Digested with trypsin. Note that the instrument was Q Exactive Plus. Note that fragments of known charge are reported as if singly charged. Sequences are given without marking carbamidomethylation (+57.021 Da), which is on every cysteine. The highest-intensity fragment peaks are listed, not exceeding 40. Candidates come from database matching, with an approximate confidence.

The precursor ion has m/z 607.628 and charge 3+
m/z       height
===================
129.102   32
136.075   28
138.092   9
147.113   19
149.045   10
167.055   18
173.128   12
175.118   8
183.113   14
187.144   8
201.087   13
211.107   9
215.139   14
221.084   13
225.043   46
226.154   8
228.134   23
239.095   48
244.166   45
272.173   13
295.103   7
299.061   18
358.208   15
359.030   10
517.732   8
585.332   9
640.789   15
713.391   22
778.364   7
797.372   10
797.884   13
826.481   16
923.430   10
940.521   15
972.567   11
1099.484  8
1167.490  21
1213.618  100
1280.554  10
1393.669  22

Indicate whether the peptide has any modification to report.
Negative.

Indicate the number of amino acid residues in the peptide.
It contains 15 residues.

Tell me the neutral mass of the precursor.
1819.862 Da = 3 × (m/z − 1.00728).

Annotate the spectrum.
129.102: y1-H2O
136.075: imm(Y)
147.113: y1
211.107: b2-NH3
226.154: y2-H2O
228.134: b2
244.166: y2
517.732: y8-H2O^2
640.789: y10^2
797.372: y13^2
923.430: y7
1167.490: y9
1280.554: y10
1393.669: y11

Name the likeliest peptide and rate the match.
  LNAELIDEHYYESPK 99%

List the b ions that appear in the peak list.
b2.